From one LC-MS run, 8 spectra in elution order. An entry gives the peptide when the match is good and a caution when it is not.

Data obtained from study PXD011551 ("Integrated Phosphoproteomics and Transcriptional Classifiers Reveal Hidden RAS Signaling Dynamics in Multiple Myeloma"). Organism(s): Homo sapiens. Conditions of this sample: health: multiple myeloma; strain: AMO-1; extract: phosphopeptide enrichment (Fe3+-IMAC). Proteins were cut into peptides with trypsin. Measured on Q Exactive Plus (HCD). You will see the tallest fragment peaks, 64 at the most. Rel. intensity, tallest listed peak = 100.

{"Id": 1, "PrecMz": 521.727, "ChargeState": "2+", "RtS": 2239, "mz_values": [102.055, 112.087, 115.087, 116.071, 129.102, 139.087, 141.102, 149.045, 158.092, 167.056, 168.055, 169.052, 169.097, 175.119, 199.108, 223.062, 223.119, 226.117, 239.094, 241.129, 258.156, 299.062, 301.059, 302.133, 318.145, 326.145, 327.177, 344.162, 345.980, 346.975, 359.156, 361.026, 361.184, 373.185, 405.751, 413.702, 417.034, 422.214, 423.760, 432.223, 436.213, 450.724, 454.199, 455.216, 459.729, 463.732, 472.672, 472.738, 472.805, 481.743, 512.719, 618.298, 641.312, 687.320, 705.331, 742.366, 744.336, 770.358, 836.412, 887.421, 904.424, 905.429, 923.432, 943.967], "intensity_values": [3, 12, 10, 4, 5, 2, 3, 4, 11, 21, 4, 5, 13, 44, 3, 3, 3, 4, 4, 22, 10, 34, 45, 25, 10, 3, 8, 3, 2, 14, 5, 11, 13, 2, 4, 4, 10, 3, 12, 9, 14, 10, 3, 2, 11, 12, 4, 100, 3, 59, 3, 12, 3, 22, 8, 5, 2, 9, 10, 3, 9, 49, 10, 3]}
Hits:
1. TRS[+79.9663]WAGER (confidence 99%)
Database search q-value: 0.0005; Protein match: M-phase inducer phosphatase 2 (CDC25B, P30305)
Interpreted peaks: 472.738: precursor-H3PO4^2+, 175.119: y1, 241.129: b2-NH3, 687.320: y6-H3PO4, 361.184: y3, 112.087: R-NH3 immonium, 618.298: y5, 158.092: y1-NH3, 258.156: b2, 770.358: b7-H3PO4, 432.223: y4, 327.177: b3-H3PO4, 422.214: y7-H3PO4^2+, 641.312: b6-H3PO4, 512.719: precursor-H2O^2+, 102.055: E immonium, 344.162: y3-NH3

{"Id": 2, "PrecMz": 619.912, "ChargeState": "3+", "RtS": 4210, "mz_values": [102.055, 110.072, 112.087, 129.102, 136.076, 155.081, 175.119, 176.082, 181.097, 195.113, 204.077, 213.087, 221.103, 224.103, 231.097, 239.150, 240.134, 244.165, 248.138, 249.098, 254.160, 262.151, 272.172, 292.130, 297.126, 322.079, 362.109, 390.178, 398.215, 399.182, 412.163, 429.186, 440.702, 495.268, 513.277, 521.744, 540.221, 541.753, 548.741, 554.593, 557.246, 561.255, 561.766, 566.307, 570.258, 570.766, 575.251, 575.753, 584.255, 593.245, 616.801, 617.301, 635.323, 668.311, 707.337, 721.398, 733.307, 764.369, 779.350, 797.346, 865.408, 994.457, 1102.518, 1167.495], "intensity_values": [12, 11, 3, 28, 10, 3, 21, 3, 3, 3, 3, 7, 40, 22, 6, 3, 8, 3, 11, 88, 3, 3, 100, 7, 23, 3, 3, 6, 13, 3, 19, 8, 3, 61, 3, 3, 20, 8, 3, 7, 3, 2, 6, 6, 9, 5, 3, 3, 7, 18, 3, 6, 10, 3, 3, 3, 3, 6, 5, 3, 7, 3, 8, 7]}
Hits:
1. [-17.0265]-QHYQKETES[+79.9663]APGS[+79.9663]PR (confidence 50%)
2. [-17.0265]-QHYQKET[+79.9663]ESAPGS[+79.9663]PR (confidence 50%)
The fragments leave the site open.
Protein match: La-related protein 1 (LARP1, Q6PKG0)
Interpreted peaks, taking the likeliest candidate: 272.172: y2, 249.098: b2, 495.268: y5-H3PO4, 221.103: a2, 297.126: y5^2+, 175.119: y1, 540.221: b4, 412.163: b3, 593.245: y5, 398.215: y4-H3PO4, 102.055: E immonium, 110.072: H immonium, 248.138: y5-H3PO4^2+, 136.076: Y immonium, 429.186: int. HYQ, 584.255: b10-H3PO4^2+, 213.087: int. ET-H2O, 292.130: int. YQ, 390.178: b6-H2O^2+, 231.097: int. ET, 566.307: y6-H3PO4, 779.350: b6-H2O, 322.079: int. PGS[+79.9663], 733.307: y7-H3PO4, 399.182: b6^2+, 440.702: b7-H2O^2+, 668.311: b5, 112.087: R-NH3 immonium, 155.081: int. PG, 548.741: b9-H3PO4^2+, 254.160: y2-H2O

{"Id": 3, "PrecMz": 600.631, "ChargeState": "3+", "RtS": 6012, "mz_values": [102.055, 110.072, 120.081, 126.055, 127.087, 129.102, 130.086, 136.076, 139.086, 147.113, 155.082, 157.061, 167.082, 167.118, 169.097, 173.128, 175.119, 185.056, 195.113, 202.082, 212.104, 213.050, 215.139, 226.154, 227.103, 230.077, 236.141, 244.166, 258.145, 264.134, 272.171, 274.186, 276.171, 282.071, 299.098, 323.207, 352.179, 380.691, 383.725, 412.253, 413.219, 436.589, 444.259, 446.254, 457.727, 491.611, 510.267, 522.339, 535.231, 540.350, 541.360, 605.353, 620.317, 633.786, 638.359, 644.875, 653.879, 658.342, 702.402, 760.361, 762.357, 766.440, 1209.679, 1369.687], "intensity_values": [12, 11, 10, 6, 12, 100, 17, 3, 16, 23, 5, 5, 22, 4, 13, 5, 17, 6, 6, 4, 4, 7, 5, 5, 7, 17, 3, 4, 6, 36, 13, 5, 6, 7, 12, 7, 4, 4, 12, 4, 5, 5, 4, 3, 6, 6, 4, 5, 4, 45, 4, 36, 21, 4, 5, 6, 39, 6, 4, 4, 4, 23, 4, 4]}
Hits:
1. DNS[+79.9663]PPPAFKPEPPKAK (confidence 90%)
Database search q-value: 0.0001; Protein match: Tight junction protein 2 (TJP2, Q9UDY2)
Interpreted peaks: 129.102: y1-H2O, 540.350: y5, 653.879: y12^2+, 605.353: y11^2+, 147.113: y1, 766.440: y7, 130.086: y1-NH3, 230.077: b2, 383.725: y7^2+, 102.055: E immonium, 299.098: b3-H3PO4, 120.081: F immonium, 213.050: b2-NH3, 323.207: int. PPK, 644.875: y12-H2O^2+, 413.219: int. PPAF, 702.402: y13^2+, 202.082: a2, 510.267: int. PPPAF, 444.259: int. PAFK

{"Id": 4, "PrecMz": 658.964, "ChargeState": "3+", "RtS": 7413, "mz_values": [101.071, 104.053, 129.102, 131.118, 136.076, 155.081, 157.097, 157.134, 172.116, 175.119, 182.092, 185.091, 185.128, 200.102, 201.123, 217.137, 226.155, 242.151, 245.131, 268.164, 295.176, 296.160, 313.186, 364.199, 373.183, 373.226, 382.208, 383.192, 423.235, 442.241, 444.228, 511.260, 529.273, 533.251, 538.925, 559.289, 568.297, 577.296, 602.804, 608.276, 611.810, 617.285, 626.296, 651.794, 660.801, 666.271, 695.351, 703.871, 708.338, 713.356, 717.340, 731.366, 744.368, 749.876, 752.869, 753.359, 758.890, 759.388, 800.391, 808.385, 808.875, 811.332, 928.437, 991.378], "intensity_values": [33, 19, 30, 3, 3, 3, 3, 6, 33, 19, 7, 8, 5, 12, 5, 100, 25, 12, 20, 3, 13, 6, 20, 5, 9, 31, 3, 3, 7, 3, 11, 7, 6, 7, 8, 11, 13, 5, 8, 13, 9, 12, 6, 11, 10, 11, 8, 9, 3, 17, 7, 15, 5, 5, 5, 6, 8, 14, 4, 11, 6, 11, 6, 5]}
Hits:
1. MLQAIS[+79.9663]PKQSPSSS[+79.9663]PTR (confidence 75%)
2. MLQAISPKQS[+79.9663]PSSS[+79.9663]PTR (confidence 10%)
3. MLQAIS[+79.9663]PKQSPSS[+79.9663]SPTR (confidence 5%)
4. MLQAIS[+79.9663]PKQS[+79.9663]PSSSPTR (confidence 5%)
The fragments leave the site open.
Protein match: Choline-phosphate cytidylyltransferase A (PCYT1A, P49585)
Interpreted peaks, taking the likeliest candidate: 217.137: a2, 101.071: Q immonium, 373.226: y3, 226.155: int. PK, 245.131: b2, 313.186: int. LQA, 175.119: y1, 104.053: M immonium, 713.356: y7-H3PO4, 242.151: int. LQ, 617.285: y11-H2O^2+, 200.102: int. QA, 444.228: b4, 811.332: y7, 660.801: y12-H3PO4^2+, 373.183: b3, 185.091: int. SP, 717.340: y13-H3PO4^2+, 529.273: y5-H3PO4, 157.134: int. AI-CO, 928.437: y9-H3PO4, 626.296: y11^2+, 185.128: int. AI, 752.869: y14-H3PO4^2+, 577.296: y11-H3PO4^2+, 800.391: y8-H3PO4, 442.241: y4-H3PO4, 157.097: int. SP-CO

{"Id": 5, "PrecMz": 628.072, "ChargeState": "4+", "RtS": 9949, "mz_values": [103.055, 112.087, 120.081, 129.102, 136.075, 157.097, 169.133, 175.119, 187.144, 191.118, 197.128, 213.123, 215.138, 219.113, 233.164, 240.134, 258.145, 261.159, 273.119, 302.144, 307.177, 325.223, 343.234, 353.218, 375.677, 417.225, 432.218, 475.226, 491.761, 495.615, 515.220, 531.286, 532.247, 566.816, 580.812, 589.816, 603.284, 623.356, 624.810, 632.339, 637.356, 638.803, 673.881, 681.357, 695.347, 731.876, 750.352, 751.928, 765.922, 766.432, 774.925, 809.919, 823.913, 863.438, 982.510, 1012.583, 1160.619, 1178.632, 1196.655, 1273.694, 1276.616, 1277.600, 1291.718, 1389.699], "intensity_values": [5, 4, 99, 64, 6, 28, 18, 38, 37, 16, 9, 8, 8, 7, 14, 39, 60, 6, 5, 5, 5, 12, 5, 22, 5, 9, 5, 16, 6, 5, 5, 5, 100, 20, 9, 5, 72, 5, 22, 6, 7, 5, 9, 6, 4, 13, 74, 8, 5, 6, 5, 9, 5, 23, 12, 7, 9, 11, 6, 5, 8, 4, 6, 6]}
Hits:
1. GVTIPYRPKPSSS[+79.9663]PVIFAGGQDR (confidence 55%)
2. GVTIPYRPKPSS[+79.9663]SPVIFAGGQDR (confidence 15%)
3. GVTIPYRPKPS[+79.9663]SSPVIFAGGQDR (confidence 15%)
The fragments leave the site open.
Protein match: Poly(rC)-binding protein 2 (PCBP2, Q15366)
Interpreted peaks, taking the likeliest candidate: 532.247: y5, 120.081: F immonium, 750.352: y7, 603.284: y6, 129.102: a2, 258.145: b3, 240.134: b3-H2O, 175.119: y1, 187.144: int. TI-CO, 157.097: b2, 863.438: y8, 353.218: b4-H2O, 169.133: int. PV-CO, 191.118: int. FA-CO, 475.226: y4, 233.164: int. IF-CO, 197.128: int. PV, 417.225: int. PYR, 215.138: int. TI, 1012.583: b9, 219.113: int. FA, 261.159: int. IF, 136.075: Y immonium, 375.677: y7^2+, 774.925: b15-H3PO4^2+, 273.119: y2-NH3, 823.913: b15^2+, 515.220: y5-NH3, 432.218: y8^2+, 302.144: y6^2+, 112.087: R-NH3 immonium

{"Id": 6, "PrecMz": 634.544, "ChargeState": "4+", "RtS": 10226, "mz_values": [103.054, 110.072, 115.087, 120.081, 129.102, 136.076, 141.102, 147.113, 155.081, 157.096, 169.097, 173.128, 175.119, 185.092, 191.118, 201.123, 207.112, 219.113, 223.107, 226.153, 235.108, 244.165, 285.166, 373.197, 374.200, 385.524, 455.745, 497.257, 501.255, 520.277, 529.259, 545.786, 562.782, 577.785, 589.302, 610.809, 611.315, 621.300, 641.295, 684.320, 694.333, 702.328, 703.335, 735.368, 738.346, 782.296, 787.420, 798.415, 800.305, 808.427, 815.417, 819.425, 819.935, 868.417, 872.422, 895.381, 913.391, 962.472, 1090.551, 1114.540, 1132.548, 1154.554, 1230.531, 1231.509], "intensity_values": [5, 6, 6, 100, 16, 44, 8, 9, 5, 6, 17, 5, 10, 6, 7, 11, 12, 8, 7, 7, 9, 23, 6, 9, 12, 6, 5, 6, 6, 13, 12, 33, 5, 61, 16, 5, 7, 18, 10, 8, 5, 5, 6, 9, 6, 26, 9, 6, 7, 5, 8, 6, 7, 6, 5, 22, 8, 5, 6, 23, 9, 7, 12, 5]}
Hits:
1. RQS[+79.9663]FGGSLFAYSPGGAHGM[+15.9949]LSSPK (confidence 98%)
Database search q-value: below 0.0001; Protein match: AT-rich interactive domain-containing protein 3A (ARID3A, Q99856)
Interpreted peaks: 120.081: F immonium, 577.785: y12^2+, 136.076: Y immonium, 545.786: y12-CH4SO^2+, 782.296: b7-H2O, 244.165: y2, 895.381: b8-H2O, 621.300: y13^2+, 589.302: y13-CH4SO^2+, 129.102: y1-H2O, 529.259: y11^2+, 207.112: int. AY-CO, 201.123: int. SL, 735.368: y7, 147.113: y1, 235.108: int. AY, 219.113: int. FA, 815.417: b8-H3PO4, 913.391: b8, 191.118: int. FA-CO, 800.305: b7, 1154.554: y12, 226.153: y2-H2O, 738.346: y15^2+, 157.096: y3-H2O^2+, 110.072: H immonium, 185.092: int. SP, 868.417: y17^2+, 285.166: b2, 501.255: b4-H3PO4, 385.524: y12^3+, 497.257: y11-CH4SO^2+, 173.128: int. SL-CO, 702.328: b7-H3PO4, 808.427: y8-CH4SO, 872.422: y8, 155.081: int. PG, 962.472: b9-H3PO4

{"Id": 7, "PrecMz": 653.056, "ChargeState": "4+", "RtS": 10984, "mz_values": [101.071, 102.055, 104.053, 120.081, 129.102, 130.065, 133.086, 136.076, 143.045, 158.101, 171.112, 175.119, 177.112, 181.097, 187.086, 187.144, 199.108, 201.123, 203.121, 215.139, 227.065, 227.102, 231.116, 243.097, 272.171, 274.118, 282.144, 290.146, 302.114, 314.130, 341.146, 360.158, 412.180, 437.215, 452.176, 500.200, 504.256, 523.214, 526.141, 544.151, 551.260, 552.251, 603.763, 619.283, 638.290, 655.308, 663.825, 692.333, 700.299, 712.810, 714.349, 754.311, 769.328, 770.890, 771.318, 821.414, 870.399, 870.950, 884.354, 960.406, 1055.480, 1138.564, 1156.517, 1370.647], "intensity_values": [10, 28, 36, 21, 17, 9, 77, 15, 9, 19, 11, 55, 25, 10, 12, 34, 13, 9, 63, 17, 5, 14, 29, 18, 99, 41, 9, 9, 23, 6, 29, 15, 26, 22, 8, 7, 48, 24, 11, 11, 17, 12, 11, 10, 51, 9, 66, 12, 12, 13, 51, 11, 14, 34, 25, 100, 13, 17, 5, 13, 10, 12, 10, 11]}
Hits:
1. MVEPENAVTITPLRPEDDYS[+79.9663]PR (confidence 99%)
Protein match: Protein scribble homolog (SCRIB, Q14160)
Interpreted peaks: 821.414: y14-H3PO4^2+, 272.171: y2, 663.825: y11-H3PO4^2+, 203.121: a2, 175.119: y1, 714.349: y12-H3PO4^2+, 504.256: y4-H3PO4, 104.053: M immonium, 187.144: int. TI-CO, 770.890: y13-H3PO4^2+, 341.146: int. PEN, 231.116: b2, 102.055: E immonium, 412.180: int. PENA, 870.950: y15-H3PO4^2+, 215.139: int. TI, 360.158: b3, 136.076: Y immonium, 227.102: int. EP, 199.108: int. TP, 712.810: y11^2+, 960.406: y8-H3PO4, 870.399: b8, 700.299: b6, 754.311: b7-NH3, 171.112: int. AV, 619.283: y5-H3PO4, 181.097: int. TP-H2O, 201.123: int. VT

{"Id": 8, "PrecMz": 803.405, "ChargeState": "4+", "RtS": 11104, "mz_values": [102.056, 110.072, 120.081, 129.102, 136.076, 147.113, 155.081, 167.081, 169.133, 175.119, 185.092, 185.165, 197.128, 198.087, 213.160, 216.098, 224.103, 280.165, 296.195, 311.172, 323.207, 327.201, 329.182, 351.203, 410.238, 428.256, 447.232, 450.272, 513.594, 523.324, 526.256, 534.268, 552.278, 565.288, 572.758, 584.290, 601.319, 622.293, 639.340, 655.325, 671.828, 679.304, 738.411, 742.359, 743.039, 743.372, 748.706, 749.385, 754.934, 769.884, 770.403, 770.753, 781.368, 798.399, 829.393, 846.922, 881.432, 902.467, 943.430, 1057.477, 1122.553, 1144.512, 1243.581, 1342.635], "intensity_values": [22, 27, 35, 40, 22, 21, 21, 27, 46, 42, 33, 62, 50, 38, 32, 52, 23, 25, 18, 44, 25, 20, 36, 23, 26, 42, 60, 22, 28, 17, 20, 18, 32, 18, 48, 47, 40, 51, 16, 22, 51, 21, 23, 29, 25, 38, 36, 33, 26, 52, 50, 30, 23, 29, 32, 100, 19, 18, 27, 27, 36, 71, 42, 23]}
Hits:
1. LVNTLNTIPSLGQS[+79.9663]PGPVVVSNNSSAHGSQR (confidence 95%)
Protein match: Pogo transposable element with ZNF domain (POGZ, Q7Z3K3)
Interpreted peaks: 846.922: y17^2+, 1144.512: y11, 185.165: a2, 447.232: y4, 216.098: int. NT, 769.884: y15^2+, 671.828: y13^2+, 622.293: y12^2+, 197.128: int. PV, 572.758: y11^2+, 584.290: y5, 169.133: int. PV-CO, 311.172: int. NTL-H2O, 175.119: y1, 1243.581: y12, 198.087: int. NT-H2O, 329.182: int. NTL, 1122.553: y23-H3PO4^2+, 185.092: int. PS, 829.393: y8, 213.160: b2, 742.359: y7, 798.399: y16^2+, 513.594: y15^3+, 167.081: int. PS-H2O, 110.072: H immonium, 943.430: y9, 1057.477: y10, 410.238: b4-H2O, 351.203: int. PGPV, 1342.635: y13, 738.411: b7-H2O, 781.368: y23^3+, 655.325: y6, 450.272: int. PGPVV, 155.081: int. PG, 327.201: b3, 881.432: y18-H3PO4^2+, 296.195: int. PVV, 523.324: b5-H2O